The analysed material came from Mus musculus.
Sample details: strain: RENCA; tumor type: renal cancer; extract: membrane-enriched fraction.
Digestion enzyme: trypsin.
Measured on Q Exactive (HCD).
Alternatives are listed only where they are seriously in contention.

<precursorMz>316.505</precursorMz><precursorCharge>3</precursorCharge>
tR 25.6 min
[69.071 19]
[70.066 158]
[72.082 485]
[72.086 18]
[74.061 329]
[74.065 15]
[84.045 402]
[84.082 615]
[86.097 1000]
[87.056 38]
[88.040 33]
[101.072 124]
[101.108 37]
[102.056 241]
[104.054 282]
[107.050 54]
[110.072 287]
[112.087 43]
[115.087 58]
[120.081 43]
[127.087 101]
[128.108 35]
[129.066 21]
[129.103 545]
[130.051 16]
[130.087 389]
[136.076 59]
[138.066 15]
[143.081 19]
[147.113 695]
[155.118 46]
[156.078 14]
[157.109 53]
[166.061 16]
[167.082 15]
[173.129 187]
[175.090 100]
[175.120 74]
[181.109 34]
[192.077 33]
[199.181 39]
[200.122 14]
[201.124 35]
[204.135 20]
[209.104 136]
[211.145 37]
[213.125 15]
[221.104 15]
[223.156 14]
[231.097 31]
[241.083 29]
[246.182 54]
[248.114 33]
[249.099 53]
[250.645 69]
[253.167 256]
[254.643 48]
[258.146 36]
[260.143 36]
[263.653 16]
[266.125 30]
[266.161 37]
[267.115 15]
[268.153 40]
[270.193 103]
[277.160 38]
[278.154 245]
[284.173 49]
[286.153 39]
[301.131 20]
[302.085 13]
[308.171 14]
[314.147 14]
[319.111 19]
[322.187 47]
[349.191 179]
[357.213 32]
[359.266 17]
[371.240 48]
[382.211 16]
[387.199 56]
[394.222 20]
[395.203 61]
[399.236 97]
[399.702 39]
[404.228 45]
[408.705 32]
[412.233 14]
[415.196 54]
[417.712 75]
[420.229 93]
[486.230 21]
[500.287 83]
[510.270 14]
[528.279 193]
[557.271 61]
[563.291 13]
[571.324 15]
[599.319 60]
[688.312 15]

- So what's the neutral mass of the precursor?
  Take the m/z, subtract 1.00728, multiply what remains by 3, and you get 946.493 Da.

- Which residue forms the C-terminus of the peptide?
  Lysine, written K.

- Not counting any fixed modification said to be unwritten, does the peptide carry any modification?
  Nope.

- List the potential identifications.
  LREEAAMK
Conf.: secure

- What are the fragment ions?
  y(1) (147.113); y(1)^2+ (74.061); y(2) (278.154); y(3) (349.191); y(4) (420.229); y(7)^2+ (417.712); b(2) (270.193); b(3) (399.236); b(3)^2+ (200.122); b(4) (528.279); b(5) (599.319); y(1)-H2O (129.103); y(1)-NH3 (130.087); y(2)-H2O (260.143); y(7)-H2O^2+ (408.705); b(2)-NH3 (253.167); b(2)-NH3^2+ (127.087); b(3)-NH3 (382.211); b(4)-H2O (510.270); a(3) (371.240); a(4) (500.287); a(5) (571.324); internal-AA-CO (115.087); internal-AA (143.081); internal-RE (286.153); internal-REE (415.196); internal-REEA (486.230); imm E-H2O (84.045); imm K-NH3 (84.082); imm L/I (86.097); imm K (101.108); imm E (102.056); imm M (104.054); imm R-NH3 (112.087)

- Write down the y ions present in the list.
  y1, y2, y3, y4 and y7.

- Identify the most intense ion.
  The m/z 86.097 peak is imm L/I, meaning the immonium ion of leucine or isoleucine.

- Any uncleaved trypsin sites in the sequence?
  The peptide has 1, after R2.

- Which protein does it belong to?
  Protein FAM162A (Fam162a, Q9D6U8), residues 144 to 151.